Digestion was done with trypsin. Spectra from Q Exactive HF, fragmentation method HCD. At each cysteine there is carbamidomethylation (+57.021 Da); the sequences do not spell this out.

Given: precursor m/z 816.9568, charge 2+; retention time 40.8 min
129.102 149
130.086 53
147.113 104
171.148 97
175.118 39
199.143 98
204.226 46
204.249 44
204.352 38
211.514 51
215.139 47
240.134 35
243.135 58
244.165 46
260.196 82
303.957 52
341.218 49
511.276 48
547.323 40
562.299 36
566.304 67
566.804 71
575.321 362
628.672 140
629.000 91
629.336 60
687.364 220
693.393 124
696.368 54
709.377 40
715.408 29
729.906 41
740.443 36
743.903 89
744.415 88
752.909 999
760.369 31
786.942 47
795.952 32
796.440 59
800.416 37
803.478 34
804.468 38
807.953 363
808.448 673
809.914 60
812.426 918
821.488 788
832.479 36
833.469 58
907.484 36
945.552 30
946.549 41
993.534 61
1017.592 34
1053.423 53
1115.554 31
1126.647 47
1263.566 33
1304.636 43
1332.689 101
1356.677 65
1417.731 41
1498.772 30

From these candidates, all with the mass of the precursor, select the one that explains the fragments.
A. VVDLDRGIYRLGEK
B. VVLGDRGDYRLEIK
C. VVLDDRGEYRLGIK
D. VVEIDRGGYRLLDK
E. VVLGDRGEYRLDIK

Answer: B
How many b and y ions match? 3 for A, 10 for B, 5 for C, 3 for D and 7 for E.

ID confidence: high, 99%
Interpreted peaks: 129.10 y1-H2O, 130.09 y1-NH3, 147.11 y1, 171.15 a2, 199.14 b2, 215.14 LE-CO internal, 243.14 LE internal, 260.20 y2, 562.30 YRLE internal, 566.30 b10++, 566.80 y9-NH3++, 575.32 y9++, 687.36 b12++, 709.38 y12-NH3++, 743.90 b13++, 803.48 y6-H2O, 804.47 y6-NH3, 807.95 precursor-H2O++, 808.45 precursor-NH3++, 812.43 b8, 821.49 y6, 993.53 y8, 1356.68 b12-NH3, 1417.73 y12-NH3